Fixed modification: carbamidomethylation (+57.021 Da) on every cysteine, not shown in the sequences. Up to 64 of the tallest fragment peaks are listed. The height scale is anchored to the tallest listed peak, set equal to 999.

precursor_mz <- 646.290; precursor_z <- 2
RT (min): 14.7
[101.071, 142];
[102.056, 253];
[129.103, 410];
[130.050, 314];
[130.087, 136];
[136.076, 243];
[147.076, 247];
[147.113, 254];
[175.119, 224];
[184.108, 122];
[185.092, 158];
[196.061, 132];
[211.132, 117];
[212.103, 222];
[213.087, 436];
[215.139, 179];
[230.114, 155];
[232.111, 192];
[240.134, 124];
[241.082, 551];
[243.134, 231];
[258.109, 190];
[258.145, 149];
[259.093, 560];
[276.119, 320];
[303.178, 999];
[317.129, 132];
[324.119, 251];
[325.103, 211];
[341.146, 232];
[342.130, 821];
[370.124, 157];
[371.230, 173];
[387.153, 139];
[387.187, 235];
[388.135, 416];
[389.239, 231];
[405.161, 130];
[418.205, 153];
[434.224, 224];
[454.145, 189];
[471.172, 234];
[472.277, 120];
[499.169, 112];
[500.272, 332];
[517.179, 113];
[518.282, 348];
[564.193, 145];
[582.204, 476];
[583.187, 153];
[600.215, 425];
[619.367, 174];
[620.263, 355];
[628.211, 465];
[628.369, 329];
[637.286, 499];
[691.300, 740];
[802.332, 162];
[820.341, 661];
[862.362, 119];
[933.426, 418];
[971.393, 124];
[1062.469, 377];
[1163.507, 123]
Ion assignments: y1 at 175.119, y2 at 303.178, y3 at 418.205, y5 at 620.263, y6 at 691.300, y7 at 820.341, y8 at 933.426, y9 at 1062.469, y10 at 1163.507, b2 at 230.114, y7-H2O at 802.332, b2-H2O at 212.103, b2-NH3 at 213.087, b3-H2O at 341.146, b3-NH3 at 342.130, b9-H2O at 971.393, a1 at 101.071, precursor-H2O++ at 637.286, imm(E) at 102.056
Proposed sequence: QTELEASDDQR
Reliability: 0.99
Modified residues: none
Molecular formula: C50H82N16O24
Calculated mass: 1290.5688 Da
Intensity explained: 40%
Backbone bonds with an ion: 9 of 10
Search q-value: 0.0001
Precursor neutral mass: 1290.565 Da
Termini: one end was not made by the enzyme

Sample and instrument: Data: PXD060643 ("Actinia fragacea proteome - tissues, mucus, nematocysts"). In terms of species, the sample is from Actinia fragacea. The protein sample was treated with trypsin for digestion. MS2 spectra: HCD, acquired on Q Exactive HF.